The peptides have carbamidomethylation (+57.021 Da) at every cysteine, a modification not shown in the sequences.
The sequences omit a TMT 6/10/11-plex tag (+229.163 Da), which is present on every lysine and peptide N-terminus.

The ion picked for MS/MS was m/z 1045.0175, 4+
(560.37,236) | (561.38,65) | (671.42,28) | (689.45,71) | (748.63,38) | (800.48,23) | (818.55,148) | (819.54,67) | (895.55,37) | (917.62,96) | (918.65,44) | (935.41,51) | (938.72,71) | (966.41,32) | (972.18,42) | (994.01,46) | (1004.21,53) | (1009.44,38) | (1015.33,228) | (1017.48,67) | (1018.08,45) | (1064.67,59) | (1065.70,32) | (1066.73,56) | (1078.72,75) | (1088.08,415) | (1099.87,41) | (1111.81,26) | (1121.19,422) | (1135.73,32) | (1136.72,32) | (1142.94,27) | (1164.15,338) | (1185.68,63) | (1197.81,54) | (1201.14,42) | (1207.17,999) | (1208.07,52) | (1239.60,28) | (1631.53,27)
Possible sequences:
  NGSFWRPPPLNPYLHGM(ox)SEEQETEAFVEEPSK, probability 0.90
Mods: oxidation on M17 | Formula: C182[13C]8H280N44[15N]2O58S | Calculated mass: 4176.0304 Da | Explained intensity: 21% | Bonds covered: 6 of 31 | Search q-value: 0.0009 | From protein: U2 snRNP-associated SURP motif-containing protein (U2SURP, O15042) | Residues: 499-530 | Protein's organism: Homo sapiens
Fragment annotation:
560.37 → y_3
818.55 → y_5
917.62 → y_6
689.45 → y_4
819.54 → y_5 M+1
561.38 → y_3 M+1
1064.67 → y_7
918.65 → y_6 M+1
1135.73 → y_8
1065.70 → y_7 M+1
671.42 → y_4-H2O
800.48 → y_5-H2O

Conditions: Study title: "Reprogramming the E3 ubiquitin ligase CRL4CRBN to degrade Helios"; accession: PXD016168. The material is from Homo sapiens. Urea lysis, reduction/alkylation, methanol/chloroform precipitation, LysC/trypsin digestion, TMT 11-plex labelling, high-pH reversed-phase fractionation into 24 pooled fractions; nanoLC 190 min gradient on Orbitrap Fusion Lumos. Recorded for this sample: run type: fraction series; strain: Jurkat; material: cells; health: T-cell acute lymphoblastic leukemia cell line; time: 4 hours; tmt channels: vehicle (DMSO) x3, ALV1 1 µM, ALV2 1 µM; fraction: 13. The protease here was trypsin. For these measurements the instrument was Orbitrap Fusion Lumos and fragmentation was done by CID. Fragment masses are of low resolution, good to about 0.5 m/z.